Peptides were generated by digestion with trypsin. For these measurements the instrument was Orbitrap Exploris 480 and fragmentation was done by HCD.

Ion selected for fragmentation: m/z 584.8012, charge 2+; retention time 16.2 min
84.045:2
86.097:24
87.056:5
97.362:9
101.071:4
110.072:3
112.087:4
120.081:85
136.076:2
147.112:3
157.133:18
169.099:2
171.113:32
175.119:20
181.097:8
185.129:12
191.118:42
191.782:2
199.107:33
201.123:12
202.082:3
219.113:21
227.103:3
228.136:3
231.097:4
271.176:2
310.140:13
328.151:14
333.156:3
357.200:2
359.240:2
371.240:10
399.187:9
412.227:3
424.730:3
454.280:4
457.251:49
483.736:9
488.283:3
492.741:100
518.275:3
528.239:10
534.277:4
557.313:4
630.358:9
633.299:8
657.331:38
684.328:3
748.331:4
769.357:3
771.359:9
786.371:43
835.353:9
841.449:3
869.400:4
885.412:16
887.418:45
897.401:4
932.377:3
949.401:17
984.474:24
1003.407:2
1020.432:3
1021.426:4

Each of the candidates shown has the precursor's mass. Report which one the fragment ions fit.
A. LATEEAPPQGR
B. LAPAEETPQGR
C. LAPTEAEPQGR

LAPTEAEPQGR, listed as C. b and y ions with a match: 5 for A, 6 for B and 8 for C.

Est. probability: 99%
Annotation:
175.12,y(1)+ +R
457.25,y(4)+ +PQG
657.33,y(6)+ +AE
786.37,y(7)+ +E
887.42,y(8)+ +T
984.47,y(9)+ +P
492.74,y(9)++
185.13,b(2)+ +LA
483.74,y(9)-H2O++
157.13,a(2)+
169.10,internal AP
171.11,internal PT-CO
181.10,internal PT-H2O
199.11,internal PT
227.10,internal EP
231.10,internal TE
310.14,internal PTE-H2O
328.15,internal PTE
399.19,internal APTE
84.05,immonium E-H2O
86.10,immonium L/I
101.07,immonium Q
112.09,immonium R-NH3